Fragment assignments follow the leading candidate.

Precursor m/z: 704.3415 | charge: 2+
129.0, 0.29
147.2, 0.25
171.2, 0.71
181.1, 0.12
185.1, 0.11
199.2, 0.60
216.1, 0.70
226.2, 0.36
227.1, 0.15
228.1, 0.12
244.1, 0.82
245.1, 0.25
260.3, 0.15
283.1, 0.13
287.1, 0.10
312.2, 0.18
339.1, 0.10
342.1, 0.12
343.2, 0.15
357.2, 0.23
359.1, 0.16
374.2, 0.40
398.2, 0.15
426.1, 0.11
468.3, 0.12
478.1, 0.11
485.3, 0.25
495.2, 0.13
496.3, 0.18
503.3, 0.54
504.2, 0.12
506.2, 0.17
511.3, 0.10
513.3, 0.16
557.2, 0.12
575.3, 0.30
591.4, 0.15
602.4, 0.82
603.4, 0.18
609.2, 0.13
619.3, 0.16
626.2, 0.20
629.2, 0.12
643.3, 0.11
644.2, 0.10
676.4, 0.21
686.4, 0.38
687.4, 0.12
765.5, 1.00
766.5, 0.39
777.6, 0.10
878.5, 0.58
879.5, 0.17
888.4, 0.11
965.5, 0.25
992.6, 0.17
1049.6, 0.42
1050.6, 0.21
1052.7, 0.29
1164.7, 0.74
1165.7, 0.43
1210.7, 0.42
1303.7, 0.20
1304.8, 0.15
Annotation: 147.2 is y1 | 216.1 is a2 | 226.2 is b2-H2O | 244.1 is b2 | 260.3 is y2 | 342.1 is b3-NH3 | 357.2 is y3-NH3 | 359.1 is b3 | 374.2 is y3 | 398.2 is b4-H2O | 485.3 is y4-H2O | 503.3 is y4 | 504.2 is y4 iso1 | 513.3 is b5-NH3 | 602.4 is y5 | 603.4 is y5 iso1 | 626.2 is b6-NH3 | 643.3 is b6 | 765.5 is y6 | 766.5 is y6 iso1 | 878.5 is y7 | 879.5 is y7 iso1 | 888.4 is b8-NH3 | 992.6 is y8 | 1049.6 is y9 | 1050.6 is y9 iso1 | 1164.7 is y10 | 1165.7 is y10 iso1
Candidate peptides:
#1 NEDGNLYVENIK: secure, 99%
Modified residues: none | Molecular formula: C60H94N16O23 | Monoisotopic mass: 1406.6678 Da | Bond coverage: 10 of 11 | Source protein: DNA-(apurinic or apyrimidinic site) lyase (Ccel_3329, B8I162) | Location: 10-21 | Observed mass: 1406.668 Da | Order not fixed by the main ion series: N1-E2

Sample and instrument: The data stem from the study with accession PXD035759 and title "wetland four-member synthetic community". Sample conditions: organism: Ruminiclostridium cellulolyticum + Desulfovibrio vulgaris + Methanospirillum hungatei + Methanosaeta concilii; strain: H10 + Hildenborough + JF-1 + GP6; material: cells (quad-culture cell pellet); medium: modified VM medium with 10 g/L cellulose. The digestion used trypsin. Acquisition: HCD on LTQ Orbitrap Elite. Fragment m/z values are accurate only to about 0.5.